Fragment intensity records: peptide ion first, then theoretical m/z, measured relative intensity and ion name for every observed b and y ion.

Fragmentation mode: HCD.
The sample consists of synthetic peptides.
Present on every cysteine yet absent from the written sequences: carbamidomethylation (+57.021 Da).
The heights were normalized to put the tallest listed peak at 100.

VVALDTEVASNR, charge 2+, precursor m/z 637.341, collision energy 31
175.119 6 y1
199.144 100 b2
270.181 79 b3
289.162 4 y2
376.194 16 y3
383.265 5 b4
447.231 30 y4
498.292 4 b5
502.754 2 y9²⁺
538.273 2 y10²⁺
546.299 31 y5
587.807 1 y11²⁺
599.340 2 b6
675.342 21 y6
728.383 3 b7
776.390 43 y7
891.417 75 y8
1004.501 37 y9
1075.538 91 y10
1174.606 3 y11

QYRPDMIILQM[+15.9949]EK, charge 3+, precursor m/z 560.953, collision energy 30
147.113 10 y1
276.155 2 y2
330.659 7 b5²⁺
332.670 11 y5²⁺
389.212 6 y6²⁺
396.179 12 b6²⁺
423.191 19 y3
452.721 11 b7²⁺
551.249 40 y4
660.310 37 b5
664.333 100 y5
695.365 3 y11²⁺
776.897 6 y12²⁺
777.417 73 y6
791.350 92 b6
890.502 6 y7
904.435 68 b7
1017.519 14 b8
1021.542 3 y8

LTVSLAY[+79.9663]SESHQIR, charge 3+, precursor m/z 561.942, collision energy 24
175.119 2 y1
215.139 23 b2
288.203 1 y2
401.239 3 b4
416.262 2 y3
428.717 1 y7²⁺
550.232 8 y8²⁺
553.320 2 y4
585.751 33 y9²⁺
640.353 2 y5
642.293 28 y10²⁺
685.809 92 y11²⁺
735.343 100 y12²⁺
769.395 4 y6
785.867 31 y13²⁺
856.427 3 y7
1099.457 2 y8
1170.494 1 y9

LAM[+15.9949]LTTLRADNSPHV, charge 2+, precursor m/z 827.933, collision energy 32
118.086 5 y1
185.128 20 b2
255.145 55 y2
332.164 38 b3
352.198 100 y3
439.230 12 y4
445.248 4 b4
546.296 5 b5
553.273 33 y5
555.289 10 y10²⁺
652.337 12 b12²⁺
662.354 12 y12²⁺
668.300 9 y6
700.864 5 b13²⁺
735.872 20 y13²⁺
769.393 54 b14²⁺
771.391 19 y14²⁺
895.438 17 y8
1008.522 14 y9
1102.593 26 b10
1109.570 27 y10
1210.617 40 y11
1216.635 14 b11
1303.667 58 b12
1323.702 24 y12

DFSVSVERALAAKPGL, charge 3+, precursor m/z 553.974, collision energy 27
132.102 5 y1
263.103 19 b2
286.176 24 y3
350.135 10 b3
414.271 3 y4
448.787 2 y9²⁺
485.308 2 y5
513.309 6 y10²⁺
556.345 7 y6
562.843 11 y11²⁺
606.359 69 y12²⁺
655.893 29 y13²⁺
669.429 1 y7
699.409 100 y14²⁺
991.484 1 b9
1025.610 2 y10

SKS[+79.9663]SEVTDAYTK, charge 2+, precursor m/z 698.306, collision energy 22
147.113 14 y1
216.134 100 b2
248.160 29 y2
383.133 13 b3
411.224 19 y3
482.261 56 y4
597.288 18 y5
599.207 21 b5
797.404 40 y7
914.350 41 b8
926.447 16 y8
985.387 17 b9
1013.479 40 y9
1148.451 26 b10
1180.477 67 y10
1249.498 14 b11

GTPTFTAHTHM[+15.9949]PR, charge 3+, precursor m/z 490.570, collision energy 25
159.076 14 b2
329.160 4 y5²⁺
433.208 2 y7²⁺
483.732 6 y8²⁺
556.266 4 y4
557.267 28 y9²⁺
607.790 30 y10²⁺
656.317 100 y11²⁺
657.314 14 y5
794.373 2 y6

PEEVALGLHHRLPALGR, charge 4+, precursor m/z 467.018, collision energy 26
175.119 4 y1
227.103 37 b2
232.140 1 y2
257.161 10 y5²⁺
345.224 4 y3
352.877 33 y9³⁺
356.145 17 b3
390.572 1 y10³⁺
391.753 8 y7²⁺
409.579 10 y11³⁺
413.891 8 b11³⁺
416.262 2 y4
447.274 13 y12³⁺
451.586 8 b12³⁺
455.214 8 b4
460.283 80 y8²⁺
470.953 23 y13³⁺
473.753 6 b9²⁺
503.976 27 y14³⁺
507.616 2 b14³⁺
513.314 24 y5
526.251 17 b5
528.812 64 y9²⁺
546.990 48 y15³⁺
585.354 13 y10²⁺
590.004 40 y16³⁺
613.865 100 y11²⁺
620.333 2 b11²⁺
626.398 3 y6
639.335 2 b6
670.407 42 y12²⁺
696.356 11 b7
705.926 84 y13²⁺
755.460 26 y14²⁺
809.440 4 b8
819.981 2 y15²⁺

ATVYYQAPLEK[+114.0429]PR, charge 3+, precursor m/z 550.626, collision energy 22
173.092 40 b2
175.119 1 y1
272.172 16 y2
322.180 2 y4²⁺
427.248 64 y6²⁺
435.224 7 b4
462.767 17 y7²⁺
514.310 12 y3
526.796 17 y8²⁺
598.287 5 b5
608.328 60 y9²⁺
643.352 19 y4
689.859 100 y10²⁺
726.346 6 b6
739.394 63 y11²⁺
756.436 8 y5
789.917 4 y12²⁺
797.383 6 b7
853.489 88 y6
924.526 26 y7
1052.585 7 y8
1215.648 2 y9